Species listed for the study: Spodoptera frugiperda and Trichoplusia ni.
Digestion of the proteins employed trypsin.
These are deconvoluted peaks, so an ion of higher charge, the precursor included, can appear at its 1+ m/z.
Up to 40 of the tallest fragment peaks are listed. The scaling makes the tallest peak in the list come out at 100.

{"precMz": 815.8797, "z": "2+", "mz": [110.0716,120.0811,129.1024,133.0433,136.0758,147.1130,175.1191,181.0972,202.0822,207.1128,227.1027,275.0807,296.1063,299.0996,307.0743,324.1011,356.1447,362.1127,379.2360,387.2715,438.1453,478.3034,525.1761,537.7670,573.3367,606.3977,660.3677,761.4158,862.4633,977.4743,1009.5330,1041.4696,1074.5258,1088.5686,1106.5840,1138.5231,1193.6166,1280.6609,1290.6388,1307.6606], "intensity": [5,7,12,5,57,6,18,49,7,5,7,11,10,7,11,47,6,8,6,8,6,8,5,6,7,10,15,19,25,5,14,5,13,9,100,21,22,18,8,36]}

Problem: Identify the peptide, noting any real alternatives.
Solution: YC[Carbamidomethyl]NSPFTTSGELVR, 0.99

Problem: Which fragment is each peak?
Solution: y10 (1106.5840); imm. Y (136.0758); b2 (324.1011); y12 (1307.6606); y8 (862.4633); y11 (1193.6166); y7 (761.4158); y1 (175.1191); y6 (660.3677); y9 (1009.5330); internal C[Carbamidomethyl]N (275.0807); a2 (296.1063); y10-H2O (1088.5686); y12-NH3 (1290.6388); internal C[Carbamidomethyl]NS (362.1127); y3 (387.2715); internal NS (202.0822); y5 (573.3367); imm. F (120.0811); b3 (438.1453); imm. C(cam) (133.0433); b4 (525.1761)

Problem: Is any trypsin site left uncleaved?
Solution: No missed sites.

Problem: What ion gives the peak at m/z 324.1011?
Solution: m/z 324.1011 represents b2, namely the first 2 residues (YC), charge 1+.

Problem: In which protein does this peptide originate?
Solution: Uncharacterized protein LOC118269236 isoform X1 (LOC118269236, A0A9R0E8B2, Spodoptera frugiperda), residues 1049 to 1062.

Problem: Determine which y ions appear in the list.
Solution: y1, y3, y5, y6, y7, y8, y9, y10, y11 and y12.